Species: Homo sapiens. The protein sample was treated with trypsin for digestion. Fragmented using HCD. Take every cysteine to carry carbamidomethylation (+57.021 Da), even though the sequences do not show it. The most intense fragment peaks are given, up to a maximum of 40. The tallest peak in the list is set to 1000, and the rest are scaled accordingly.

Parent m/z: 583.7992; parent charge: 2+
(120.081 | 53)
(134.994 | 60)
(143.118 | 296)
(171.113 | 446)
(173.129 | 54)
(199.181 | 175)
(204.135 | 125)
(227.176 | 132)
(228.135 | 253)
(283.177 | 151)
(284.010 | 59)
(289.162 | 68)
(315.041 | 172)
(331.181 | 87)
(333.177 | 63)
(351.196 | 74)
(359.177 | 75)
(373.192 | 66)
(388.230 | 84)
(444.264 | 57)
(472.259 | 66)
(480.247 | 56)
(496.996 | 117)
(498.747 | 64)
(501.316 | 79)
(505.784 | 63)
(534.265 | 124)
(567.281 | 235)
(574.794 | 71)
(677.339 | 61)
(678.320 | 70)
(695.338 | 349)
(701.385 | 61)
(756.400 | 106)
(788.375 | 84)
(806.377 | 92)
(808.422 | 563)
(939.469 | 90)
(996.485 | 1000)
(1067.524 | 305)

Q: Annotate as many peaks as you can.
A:
mz,ion
204.135,y2 +GK
333.177,y3 +Q(+0.98)
480.247,y4 +F
567.281,y5 +S
695.338,y6 +Q
808.422,y7 +L
939.469,y8 +M
996.485,y9 +G
498.747,y9²⁺
1067.524,y10 +A
534.265,y10²⁺
171.113,b2 +VA
228.135,b3 +G
359.177,b4 +M
472.259,b5 +L
143.118,a2
331.181,a4
444.264,a5
574.794,precursor-H2O²⁺
373.192,int. MLQ
120.081,imm. F

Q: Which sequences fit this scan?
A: VAGMLQSFQ(+0.98)GK (99%)

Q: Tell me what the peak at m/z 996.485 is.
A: The signal at m/z 996.485 is annotated y9: the last 9 residues (GMLQSFQGK), charge 1+.

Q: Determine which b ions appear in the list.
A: b2, b3, b4 and b5.

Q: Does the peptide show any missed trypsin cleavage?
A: Zero.